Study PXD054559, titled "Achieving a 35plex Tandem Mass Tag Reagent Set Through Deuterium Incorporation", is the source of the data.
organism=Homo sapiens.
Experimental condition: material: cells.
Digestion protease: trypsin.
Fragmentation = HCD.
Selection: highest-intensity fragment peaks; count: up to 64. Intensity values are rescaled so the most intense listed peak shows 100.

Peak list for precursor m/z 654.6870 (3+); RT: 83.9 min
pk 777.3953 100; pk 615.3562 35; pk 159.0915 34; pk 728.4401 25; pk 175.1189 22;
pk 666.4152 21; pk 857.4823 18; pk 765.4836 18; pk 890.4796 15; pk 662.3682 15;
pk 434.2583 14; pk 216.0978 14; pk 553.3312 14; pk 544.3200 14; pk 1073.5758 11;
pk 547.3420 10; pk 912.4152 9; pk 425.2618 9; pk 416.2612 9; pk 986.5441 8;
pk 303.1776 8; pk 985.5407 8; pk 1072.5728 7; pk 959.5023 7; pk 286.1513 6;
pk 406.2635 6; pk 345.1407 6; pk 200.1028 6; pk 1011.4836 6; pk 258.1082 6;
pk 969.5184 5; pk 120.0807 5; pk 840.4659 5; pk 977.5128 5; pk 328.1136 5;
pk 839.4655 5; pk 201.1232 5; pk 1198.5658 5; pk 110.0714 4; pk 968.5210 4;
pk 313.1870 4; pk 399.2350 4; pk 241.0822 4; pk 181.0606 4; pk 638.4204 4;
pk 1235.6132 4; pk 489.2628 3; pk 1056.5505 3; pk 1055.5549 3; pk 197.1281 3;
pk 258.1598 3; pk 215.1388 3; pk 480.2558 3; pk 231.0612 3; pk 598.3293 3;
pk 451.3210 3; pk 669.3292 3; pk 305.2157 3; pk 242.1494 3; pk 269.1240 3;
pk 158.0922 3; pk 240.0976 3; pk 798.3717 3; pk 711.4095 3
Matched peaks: 175.1189 y1+ | 303.1776 y2+ | 416.2612 y3+ | 544.3200 y4+ | 615.3562 y5+ | 728.4401 y6+ | 857.4823 y7+ | 985.5407 y8+ | 1072.5728 y9+ | 434.2583 b1+ | 547.3420 b2+ | 662.3682 b3+ | 777.3953 b4+ | 890.4796 b5+ | 977.5128 b6+ | 158.0922 y1-NH3+ | 286.1513 y2-NH3+ | 399.2350 y3-NH3+ | 598.3293 y5-NH3+ | 711.4095 y6-NH3+ | 839.4655 y7-H2O+ | 968.5210 y8-NH3+ | 1055.5549 y9-NH3+ | 959.5023 b6-H2O+ | 406.2635 a1+ | 200.1028 internal AQ | 201.1232 internal IS | 216.0978 internal SQ | 231.0612 internal DD | 240.0976 internal QE-H2O | 242.1494 internal QL | 258.1082 internal QE | 313.1870 internal IAQ | 345.1407 internal SQE | 305.2157 whole tag | 840.4659 y7-H2O+ isotope | 986.5441 y8+ isotope | 1056.5505 y9-NH3+ isotope
Peptide call: (+304.21)-ELDDISQEIAQLQR 99%
Modified residues: a TMTpro tag on the N-terminus; Chemical formula: C77[13C]7H141N21[15N]2O30; Precursor error: +0.1 ppm; Matched intensity: 69%; Cleavages seen: 13 of 13; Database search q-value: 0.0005